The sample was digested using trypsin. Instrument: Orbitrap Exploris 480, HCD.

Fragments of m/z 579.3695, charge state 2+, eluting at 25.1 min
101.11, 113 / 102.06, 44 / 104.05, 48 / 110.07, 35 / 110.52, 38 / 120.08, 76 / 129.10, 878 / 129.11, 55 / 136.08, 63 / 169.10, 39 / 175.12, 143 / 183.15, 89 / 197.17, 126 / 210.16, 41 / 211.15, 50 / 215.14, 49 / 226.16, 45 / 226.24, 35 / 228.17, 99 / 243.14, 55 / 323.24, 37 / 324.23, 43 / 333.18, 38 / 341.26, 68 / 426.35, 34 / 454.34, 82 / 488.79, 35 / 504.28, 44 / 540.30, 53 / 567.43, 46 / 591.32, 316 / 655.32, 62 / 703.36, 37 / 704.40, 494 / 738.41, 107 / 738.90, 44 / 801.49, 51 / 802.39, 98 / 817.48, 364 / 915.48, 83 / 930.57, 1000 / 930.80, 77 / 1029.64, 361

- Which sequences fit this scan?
  KVLLLSSLER
How sure: 99%

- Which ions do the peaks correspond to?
  - 930.57: y8
- 704.40: y6
- 817.48: y7
- 1029.64: y9
- 591.32: y5
- 175.12: y1
- 101.11: a1
- 228.17: b2
- 454.34: b4
- 341.26: b3
- 243.14: int LE
- 129.11: immonium R
- 211.15: b2-NH3
- 215.14: int LE-CO
- 567.43: b5
- 102.06: immonium E
- 504.28: y4
- 324.23: b3-NH3
- 210.16: b2-H2O
- 323.24: b3-H2O
- 426.35: a4

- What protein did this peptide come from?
  Response regulator (C3Y92_03240, A0A4P6HMI4, Solidesulfovibrio carbinolicus), residues 235 to 244.